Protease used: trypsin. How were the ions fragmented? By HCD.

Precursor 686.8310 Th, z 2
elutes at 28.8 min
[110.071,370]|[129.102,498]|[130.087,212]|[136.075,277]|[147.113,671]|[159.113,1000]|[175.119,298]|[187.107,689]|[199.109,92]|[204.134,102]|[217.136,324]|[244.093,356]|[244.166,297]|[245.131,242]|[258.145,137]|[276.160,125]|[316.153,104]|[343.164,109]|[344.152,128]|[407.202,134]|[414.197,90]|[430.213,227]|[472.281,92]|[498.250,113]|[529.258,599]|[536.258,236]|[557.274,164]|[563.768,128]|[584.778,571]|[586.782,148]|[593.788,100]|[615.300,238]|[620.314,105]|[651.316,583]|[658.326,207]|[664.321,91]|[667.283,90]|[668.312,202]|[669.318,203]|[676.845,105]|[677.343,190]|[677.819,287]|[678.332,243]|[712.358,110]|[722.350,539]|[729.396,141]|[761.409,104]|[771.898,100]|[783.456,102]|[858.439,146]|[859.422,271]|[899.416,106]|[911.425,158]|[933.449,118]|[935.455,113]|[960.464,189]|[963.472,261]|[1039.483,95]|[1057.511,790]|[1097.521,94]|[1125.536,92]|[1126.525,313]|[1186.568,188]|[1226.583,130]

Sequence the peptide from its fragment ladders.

In neutral form, the 2+ precursor at m/z 686.8310 has a mass of 1371.647 Da.

The y ladder begins at 19.018 (water plus a proton) and is read from the C-terminus:
y1 147.113: +128.095 = K
y2 276.160: +129.047 = E
y3 407.202: +131.042 = M
y? 859.422: +452.220 = a gap that this step does not resolve
y? 960.464: +101.042 = T
y? 1057.511: +97.047 = P
y? 1186.568: +129.057 = E
Whole peptide (MH+) minus the last y ion: 186.09 = tentatively W, or S + V, order unknown

The b series is read from the N-terminus and starts from a proton (1.007):
b2 187.107: +186.100 = tentatively S + V, order unknown
b3 316.153: +129.046 = E
b? 651.316: +335.163 = a gap that this step does not resolve
b? 722.350: +71.034 = A
b? 1097.521: +375.171 = a gap that this step does not resolve
b? 1226.583: +129.062 = E
MH+ less water exceeds the last b ion by 128.06, corresponding to K

Joining the ladders at b 651.316 and y 859.422: 137.08 = H
Joining the ladders at b 722.350 and y 407.202: 244.11 = tentatively F + P, or L/I + M, order unknown

Combined: [186.100 Da]EPTHA[244.11 Da]MEK. These steps give only the mass of each gap.

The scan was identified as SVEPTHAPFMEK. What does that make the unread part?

186.100: SV, 186.100 by calculation
244.11: PF, 244.121 by calculation
Peptide mass: 1371.649 Da (calculated).

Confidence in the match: 99%
Peak labels: 159.113 [a2], 1057.511 [y9], 187.107 [b2], 147.113 [y1], 529.258 [y9++], 651.316 [b6], 584.778 [y10-H2O++], 722.350 [b7], 129.102 [y1-H2O], 110.071 [Imm-H], 217.136 [internal PF-CO], 677.819 [precursor-H2O++], 859.422 [y7], 678.332 [precursor-NH3++], 245.131 [internal PF], 536.258 [y4-H2O], 430.213 [y7++], 130.087 [y1-NH3], 960.464 [y8], 1186.568 [y10], 258.145 [y2-H2O], 407.202 [y3], 1226.583 [b11], 276.160 [y2], 316.153 [b3], 593.788 [y10++], 1039.483 [y9-H2O], 1097.521 [b10], 199.109 [internal PT]